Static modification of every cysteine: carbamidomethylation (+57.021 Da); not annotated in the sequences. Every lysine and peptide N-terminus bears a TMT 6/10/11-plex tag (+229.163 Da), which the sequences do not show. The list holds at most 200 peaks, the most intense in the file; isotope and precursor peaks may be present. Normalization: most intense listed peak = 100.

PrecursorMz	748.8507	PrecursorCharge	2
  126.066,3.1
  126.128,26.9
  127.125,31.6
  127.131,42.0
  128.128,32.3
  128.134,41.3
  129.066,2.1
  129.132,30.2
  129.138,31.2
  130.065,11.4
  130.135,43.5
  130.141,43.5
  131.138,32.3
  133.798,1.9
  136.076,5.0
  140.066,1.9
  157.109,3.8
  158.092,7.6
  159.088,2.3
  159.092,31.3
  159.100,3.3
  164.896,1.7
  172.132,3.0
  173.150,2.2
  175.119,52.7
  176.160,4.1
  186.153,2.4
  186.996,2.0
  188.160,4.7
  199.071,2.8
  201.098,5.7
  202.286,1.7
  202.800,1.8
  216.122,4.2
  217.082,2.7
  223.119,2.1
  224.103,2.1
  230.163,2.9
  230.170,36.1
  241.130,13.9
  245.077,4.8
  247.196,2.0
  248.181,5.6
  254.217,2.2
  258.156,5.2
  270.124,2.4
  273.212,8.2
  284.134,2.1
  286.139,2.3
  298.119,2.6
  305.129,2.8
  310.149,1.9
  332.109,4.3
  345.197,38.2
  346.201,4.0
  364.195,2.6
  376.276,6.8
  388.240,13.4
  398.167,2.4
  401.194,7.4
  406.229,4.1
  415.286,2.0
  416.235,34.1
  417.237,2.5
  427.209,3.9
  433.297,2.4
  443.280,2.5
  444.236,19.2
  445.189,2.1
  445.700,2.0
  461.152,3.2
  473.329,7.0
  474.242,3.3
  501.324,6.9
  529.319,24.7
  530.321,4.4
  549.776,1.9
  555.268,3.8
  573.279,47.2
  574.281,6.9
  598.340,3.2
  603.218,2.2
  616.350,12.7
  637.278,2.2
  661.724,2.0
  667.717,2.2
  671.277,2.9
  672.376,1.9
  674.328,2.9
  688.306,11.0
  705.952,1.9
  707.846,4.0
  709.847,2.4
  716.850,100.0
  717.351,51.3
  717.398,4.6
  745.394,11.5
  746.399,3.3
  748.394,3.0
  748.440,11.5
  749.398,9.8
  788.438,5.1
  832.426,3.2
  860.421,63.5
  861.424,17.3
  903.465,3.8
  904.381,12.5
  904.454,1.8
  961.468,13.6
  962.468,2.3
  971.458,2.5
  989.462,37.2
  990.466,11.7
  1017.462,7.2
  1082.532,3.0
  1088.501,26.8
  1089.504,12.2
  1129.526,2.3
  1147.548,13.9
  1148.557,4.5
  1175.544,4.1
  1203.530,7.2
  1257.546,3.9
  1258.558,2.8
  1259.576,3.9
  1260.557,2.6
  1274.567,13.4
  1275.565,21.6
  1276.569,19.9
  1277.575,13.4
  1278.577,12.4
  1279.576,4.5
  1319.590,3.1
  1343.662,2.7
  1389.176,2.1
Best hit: DALSEDEWM[Oxidation]R
Posterior probability: 99%
Molecular formula: C60[13C]4H98N15[15N]O23S
Mass error: +3.5 ppm
Cleavages seen: 9 of 9
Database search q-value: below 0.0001
Source protein: Secretogranin-2 (Scg2, Q03517)
Taxon: Mus musculus
Measured neutral mass: 1495.687 Da
Stretches of unproven order: none
Peak assignments:
ion	m/z
reporter ion	126.128
reporter ion	127.125
reporter ion	127.131
reporter ion	128.128
reporter ion	128.134
reporter ion	129.132
reporter ion	129.138
reporter ion	130.135
reporter ion	130.141
reporter ion	131.138
y1-H2O	157.109
y1-NH3	158.092
W immonium	159.092
y1	175.119
intact tag	230.170
y2-CH4SO	258.156
y2-NH3	305.129
int SED	332.109
b1	345.197
b1 iso1	346.201
a2	388.240
b2	416.235
b2 iso1	417.237
y3-CH4SO	444.236
int SEDE	461.152
a3	501.324
b3	529.319
b3 iso1	530.321
y4-CH4SO	573.279
y4-CH4SO iso1	574.281
b4-H2O	598.340
b4	616.350
y4	637.278
y5-CH4SO	688.306
p-CH4SO++	716.850
p-CH4SO++ iso1	717.351
a5	717.398
b5	745.394
b5 iso1	746.399
a6	832.426
b6	860.421
b6 iso1	861.424
y7-CH4SO	904.381
a7	961.468
a7 iso1	962.468
b7-H2O	971.458
b7	989.462
b7 iso1	990.466
y8-CH4SO	1017.462
y9-CH4SO	1088.501
y9-CH4SO iso1	1089.504
a8	1147.548
a8 iso1	1148.557
b8	1175.544

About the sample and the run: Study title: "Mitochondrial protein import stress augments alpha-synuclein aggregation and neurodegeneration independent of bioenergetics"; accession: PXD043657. Sample from Mus musculus. Conditions of this sample: material: spinal cord, Triton X-100 insoluble fraction; extract: 0.5% Triton X-100 insoluble fraction. Protease used: trypsin. Note that the instrument was Orbitrap Fusion Lumos.